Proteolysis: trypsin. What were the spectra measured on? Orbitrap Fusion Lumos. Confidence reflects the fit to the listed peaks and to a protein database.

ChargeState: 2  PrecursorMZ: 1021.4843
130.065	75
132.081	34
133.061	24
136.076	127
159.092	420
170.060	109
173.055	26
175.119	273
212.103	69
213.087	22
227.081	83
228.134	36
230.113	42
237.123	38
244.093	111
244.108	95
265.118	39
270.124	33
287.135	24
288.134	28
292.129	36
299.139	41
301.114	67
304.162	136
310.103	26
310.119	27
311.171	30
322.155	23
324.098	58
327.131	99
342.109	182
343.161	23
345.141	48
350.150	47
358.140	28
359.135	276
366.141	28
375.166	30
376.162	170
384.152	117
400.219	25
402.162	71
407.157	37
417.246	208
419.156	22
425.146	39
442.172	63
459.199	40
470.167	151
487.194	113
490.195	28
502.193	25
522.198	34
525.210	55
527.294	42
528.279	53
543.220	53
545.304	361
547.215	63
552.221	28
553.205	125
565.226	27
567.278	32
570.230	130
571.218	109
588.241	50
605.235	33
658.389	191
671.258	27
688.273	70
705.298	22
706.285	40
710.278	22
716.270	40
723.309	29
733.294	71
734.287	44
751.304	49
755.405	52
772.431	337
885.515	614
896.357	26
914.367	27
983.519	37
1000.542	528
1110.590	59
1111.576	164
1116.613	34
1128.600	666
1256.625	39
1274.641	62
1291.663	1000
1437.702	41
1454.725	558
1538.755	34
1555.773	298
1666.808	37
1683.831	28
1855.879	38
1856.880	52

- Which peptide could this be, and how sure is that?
  WGDQTYYQDLNIQLER, almost certain

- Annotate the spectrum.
  136.08: Y immonium, 159.09: W immonium, 173.06: internal GD, 175.12: y1, 212.10: internal QT-H2O, 228.13: internal LN, 230.11: internal QT, 237.12: internal TY-CO, 244.09: internal DQ, 244.11: b2, 265.12: internal TY, 287.14: y2-NH3, 292.13: internal YQ, 301.11: internal GDQ, 304.16: y2, 327.13: internal DQT-H2O, 343.16: internal DLN, 345.14: internal DQT, 359.14: b3, 400.22: y3-NH3, 402.16: internal GDQT, 407.16: internal YQD, 417.25: y3, 459.20: a4, 470.17: b4-NH3, 487.19: b4, 527.29: y4-H2O, 528.28: y4-NH3, 545.30: y4, 570.23: b5-H2O, 571.22: b5-NH3, 588.24: b5, 658.39: y5, 723.31: a6, 733.29: b6-H2O, 751.30: b6, 755.41: y6-NH3, 772.43: y6, 885.52: y7, 896.36: b7-H2O, 914.37: b7, 983.52: y8-NH3, 1000.54: y8, 1110.59: y9-H2O, 1111.58: y9-NH3, 1128.60: y9, 1274.64: y10-NH3, 1291.66: y10, 1437.70: y11-NH3, 1454.73: y11, 1538.76: y12-NH3, 1555.77: y12, 1666.81: y13-NH3, 1683.83: y13, 1855.88: y15, 1856.88: y15 13C

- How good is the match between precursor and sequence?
  Computed m/z 1021.4843, giving 0.0 ppm error.

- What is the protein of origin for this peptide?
  TonB-dependent receptor (CTM58_08615, A0A2M8TW07), residues 399 to 414; number of other genes with the same peptide: 12.

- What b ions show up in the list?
  b2, b3, b4, b5, b6 and b7.

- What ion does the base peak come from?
  The identity of the m/z 1291.663 peak is y10: the last 10 residues (YQDLNIQLER), charge 1+.